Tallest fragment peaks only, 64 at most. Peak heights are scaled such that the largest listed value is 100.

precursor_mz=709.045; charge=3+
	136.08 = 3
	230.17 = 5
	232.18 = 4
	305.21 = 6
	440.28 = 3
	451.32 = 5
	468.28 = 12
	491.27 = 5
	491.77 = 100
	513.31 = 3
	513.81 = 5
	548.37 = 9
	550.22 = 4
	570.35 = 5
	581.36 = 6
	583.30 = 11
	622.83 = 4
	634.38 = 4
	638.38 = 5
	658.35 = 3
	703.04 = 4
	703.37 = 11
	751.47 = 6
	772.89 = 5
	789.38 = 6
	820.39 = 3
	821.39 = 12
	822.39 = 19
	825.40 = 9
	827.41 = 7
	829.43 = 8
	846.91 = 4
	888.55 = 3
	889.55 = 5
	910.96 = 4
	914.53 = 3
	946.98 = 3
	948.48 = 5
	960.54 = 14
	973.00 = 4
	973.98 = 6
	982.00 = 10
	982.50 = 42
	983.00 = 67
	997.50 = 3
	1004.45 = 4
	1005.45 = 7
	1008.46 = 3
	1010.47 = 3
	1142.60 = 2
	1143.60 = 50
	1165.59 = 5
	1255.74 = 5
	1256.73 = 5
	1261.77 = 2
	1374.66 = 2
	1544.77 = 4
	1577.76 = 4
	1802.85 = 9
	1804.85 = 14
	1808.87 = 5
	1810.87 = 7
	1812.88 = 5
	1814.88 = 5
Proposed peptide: (tmtpro)-YLGLYNDPNSNPK(tmtpro), carrying a sodium ion in place of a proton (+21.982 Da) at an undetermined site [fairly confident, 90%]
From protein: Electrogenic aspartate/glutamate antiporter SLC25A12, mitochondrial (Slc25a12, Q8BH59)
Position in protein: 43-55
Species: Mus musculus
Measured neutral mass: 2124.113 Da
Peak annotations:
136.08 → immonium Y
305.21 → tag ion
440.28 → a1
451.32 → y1
468.28 → b1
548.37 → y2
581.36 → b2
638.38 → b3
703.04 → precursor-H2O 3+
703.37 → precursor-NH3 3+
751.47 → b4
772.89 → y11 2+
829.43 → y12 2+
914.53 → b5
960.54 → y6
1165.59 → b7
1374.66 → y9
1544.77 → y11
1577.76 → b11

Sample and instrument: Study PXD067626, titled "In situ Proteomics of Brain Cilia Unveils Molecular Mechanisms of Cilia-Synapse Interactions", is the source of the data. Sample: Mus musculus. Conditions of this sample: extract: streptavidin-enriched biotinylated proteins; fraction: fraction 7. The peptides result from digestion with trypsin. Fragmentation technique: HCD.